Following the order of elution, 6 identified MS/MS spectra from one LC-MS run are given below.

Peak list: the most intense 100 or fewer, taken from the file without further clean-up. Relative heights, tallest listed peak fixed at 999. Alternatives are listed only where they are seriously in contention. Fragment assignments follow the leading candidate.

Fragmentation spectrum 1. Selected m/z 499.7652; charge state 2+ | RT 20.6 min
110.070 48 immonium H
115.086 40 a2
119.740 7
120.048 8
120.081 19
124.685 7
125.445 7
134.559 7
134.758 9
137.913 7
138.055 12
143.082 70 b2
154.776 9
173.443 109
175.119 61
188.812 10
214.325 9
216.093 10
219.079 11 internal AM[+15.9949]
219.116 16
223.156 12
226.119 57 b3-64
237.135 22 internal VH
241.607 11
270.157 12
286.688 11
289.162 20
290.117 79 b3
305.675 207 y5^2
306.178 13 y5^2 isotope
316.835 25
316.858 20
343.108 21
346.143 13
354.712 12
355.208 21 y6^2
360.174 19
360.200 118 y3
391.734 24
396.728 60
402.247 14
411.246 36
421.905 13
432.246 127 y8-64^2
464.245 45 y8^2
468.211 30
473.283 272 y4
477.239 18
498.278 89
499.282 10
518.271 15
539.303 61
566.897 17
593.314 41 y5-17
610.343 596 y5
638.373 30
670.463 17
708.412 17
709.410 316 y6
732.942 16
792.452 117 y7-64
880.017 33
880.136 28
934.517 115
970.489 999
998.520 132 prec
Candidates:
1. AAM[+15.9949]VHINRA (0.99)
From protein: Reticulon-3 (RTN3, O95197)
Order not fixed by the main ion series: N7-A9

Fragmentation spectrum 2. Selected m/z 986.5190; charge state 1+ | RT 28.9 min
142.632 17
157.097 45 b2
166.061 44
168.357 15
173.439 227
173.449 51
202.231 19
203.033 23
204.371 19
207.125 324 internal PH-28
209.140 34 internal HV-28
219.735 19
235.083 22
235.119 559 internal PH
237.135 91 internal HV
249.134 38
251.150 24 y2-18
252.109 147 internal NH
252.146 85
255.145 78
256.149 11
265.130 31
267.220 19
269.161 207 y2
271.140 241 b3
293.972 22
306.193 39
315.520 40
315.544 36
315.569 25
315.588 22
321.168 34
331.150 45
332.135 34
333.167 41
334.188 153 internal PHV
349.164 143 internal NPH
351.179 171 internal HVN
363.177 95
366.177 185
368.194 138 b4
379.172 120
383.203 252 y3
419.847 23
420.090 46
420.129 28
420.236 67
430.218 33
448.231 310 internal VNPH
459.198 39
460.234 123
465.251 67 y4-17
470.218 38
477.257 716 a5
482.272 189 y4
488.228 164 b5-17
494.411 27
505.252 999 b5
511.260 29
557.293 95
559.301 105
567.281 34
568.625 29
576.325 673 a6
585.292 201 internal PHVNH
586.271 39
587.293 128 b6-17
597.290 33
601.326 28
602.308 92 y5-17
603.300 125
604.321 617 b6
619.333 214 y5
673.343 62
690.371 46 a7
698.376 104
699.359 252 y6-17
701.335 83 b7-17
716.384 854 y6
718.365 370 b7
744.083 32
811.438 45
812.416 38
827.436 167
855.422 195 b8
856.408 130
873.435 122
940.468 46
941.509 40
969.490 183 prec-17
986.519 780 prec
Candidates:
1. GVNPHVNHL (0.99)
From protein: Plastin-3 (PLS3, P13797)
Order not fixed by the main ion series: G1-V2

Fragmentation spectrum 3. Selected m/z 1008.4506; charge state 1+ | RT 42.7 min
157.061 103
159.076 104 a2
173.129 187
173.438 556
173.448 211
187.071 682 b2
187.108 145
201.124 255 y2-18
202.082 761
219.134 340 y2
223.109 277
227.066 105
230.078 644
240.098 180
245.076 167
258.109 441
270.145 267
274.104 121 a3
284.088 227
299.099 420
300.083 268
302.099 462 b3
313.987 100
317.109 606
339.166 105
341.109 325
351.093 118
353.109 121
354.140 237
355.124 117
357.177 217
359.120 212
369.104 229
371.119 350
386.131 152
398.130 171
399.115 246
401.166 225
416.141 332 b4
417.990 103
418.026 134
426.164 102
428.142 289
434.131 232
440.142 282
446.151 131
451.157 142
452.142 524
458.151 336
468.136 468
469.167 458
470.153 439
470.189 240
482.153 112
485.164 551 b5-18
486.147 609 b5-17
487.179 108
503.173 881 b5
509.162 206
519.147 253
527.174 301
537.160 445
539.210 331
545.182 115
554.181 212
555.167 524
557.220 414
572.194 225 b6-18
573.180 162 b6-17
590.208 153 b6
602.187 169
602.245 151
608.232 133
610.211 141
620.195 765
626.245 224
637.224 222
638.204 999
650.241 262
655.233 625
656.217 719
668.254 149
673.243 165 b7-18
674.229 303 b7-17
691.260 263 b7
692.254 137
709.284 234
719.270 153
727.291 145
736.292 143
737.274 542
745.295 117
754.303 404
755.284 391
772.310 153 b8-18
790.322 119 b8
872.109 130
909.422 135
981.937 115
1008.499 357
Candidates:
1. GEDNSSTVSI (0.99)
From protein: DmX-like protein 2 (DMXL2, Q8TDJ6)
Order not fixed by the main ion series: G1-E2, S9-I10

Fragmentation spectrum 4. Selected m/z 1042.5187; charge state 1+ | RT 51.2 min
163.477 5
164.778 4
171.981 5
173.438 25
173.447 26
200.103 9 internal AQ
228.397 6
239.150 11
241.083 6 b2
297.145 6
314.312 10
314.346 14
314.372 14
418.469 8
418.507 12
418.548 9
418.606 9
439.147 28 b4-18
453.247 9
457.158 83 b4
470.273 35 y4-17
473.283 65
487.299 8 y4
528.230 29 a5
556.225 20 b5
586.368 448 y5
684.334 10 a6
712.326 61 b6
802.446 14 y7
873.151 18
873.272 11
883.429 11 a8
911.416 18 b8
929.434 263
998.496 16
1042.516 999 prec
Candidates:
1. [-17.0265]-QETDVRAQI (0.99)
From protein: DNA repair protein RAD50 (RAD50, Q92878)
Order not fixed by the main ion series: Q1-E2, T3-D4, A7-Q8

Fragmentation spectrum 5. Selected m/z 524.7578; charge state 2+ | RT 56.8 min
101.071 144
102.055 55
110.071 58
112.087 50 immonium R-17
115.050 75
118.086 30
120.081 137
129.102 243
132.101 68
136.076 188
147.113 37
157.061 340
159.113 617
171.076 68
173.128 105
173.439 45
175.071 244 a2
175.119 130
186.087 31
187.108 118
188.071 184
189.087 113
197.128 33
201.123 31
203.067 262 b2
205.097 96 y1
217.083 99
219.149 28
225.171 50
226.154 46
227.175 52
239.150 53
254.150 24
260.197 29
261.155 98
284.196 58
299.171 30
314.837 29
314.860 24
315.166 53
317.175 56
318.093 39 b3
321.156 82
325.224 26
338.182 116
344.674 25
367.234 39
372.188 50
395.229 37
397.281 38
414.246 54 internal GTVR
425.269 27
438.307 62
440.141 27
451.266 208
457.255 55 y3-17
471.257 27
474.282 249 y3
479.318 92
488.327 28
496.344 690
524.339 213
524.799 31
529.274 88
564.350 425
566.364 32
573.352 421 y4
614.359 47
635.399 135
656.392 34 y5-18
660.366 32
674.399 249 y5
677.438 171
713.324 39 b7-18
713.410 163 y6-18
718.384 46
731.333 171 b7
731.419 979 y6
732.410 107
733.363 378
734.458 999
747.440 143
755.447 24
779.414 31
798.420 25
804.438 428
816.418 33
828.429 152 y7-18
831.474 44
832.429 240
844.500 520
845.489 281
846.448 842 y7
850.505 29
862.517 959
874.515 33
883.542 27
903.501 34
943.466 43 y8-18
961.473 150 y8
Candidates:
1. SDDGTVRIW (0.99)
Order not fixed by the main ion series: none

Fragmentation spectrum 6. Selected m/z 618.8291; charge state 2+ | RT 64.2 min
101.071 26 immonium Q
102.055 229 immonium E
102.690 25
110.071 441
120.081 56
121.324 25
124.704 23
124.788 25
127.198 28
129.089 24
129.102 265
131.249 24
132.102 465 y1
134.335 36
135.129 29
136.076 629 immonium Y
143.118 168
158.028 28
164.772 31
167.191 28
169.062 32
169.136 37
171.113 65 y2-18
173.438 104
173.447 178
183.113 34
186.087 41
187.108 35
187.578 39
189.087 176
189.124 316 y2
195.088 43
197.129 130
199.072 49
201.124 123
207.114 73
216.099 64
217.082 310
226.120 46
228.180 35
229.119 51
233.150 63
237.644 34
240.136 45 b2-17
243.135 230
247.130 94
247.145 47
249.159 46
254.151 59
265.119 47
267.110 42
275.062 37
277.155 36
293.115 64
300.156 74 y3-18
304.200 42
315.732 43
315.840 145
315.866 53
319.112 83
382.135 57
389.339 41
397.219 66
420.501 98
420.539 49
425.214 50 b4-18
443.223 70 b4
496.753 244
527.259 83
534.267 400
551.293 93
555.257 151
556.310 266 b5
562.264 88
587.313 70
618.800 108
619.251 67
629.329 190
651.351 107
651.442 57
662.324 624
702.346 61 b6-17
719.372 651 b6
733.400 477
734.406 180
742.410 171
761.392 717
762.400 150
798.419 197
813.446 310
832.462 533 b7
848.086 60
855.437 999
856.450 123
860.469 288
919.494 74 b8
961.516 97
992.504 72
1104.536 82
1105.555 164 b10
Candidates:
1. KQADLYISEGL (0.99)
Order not fixed by the main ion series: K1-D4

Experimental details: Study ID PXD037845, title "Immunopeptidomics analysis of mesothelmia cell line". The sample derives from Homo sapiens. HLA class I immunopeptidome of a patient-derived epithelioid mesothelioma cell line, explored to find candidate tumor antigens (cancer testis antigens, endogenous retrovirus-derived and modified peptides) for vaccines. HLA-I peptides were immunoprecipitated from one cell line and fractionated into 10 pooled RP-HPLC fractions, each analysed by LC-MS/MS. No protease digestion was performed before the peptides were measured. What were the spectra measured on? Orbitrap Fusion.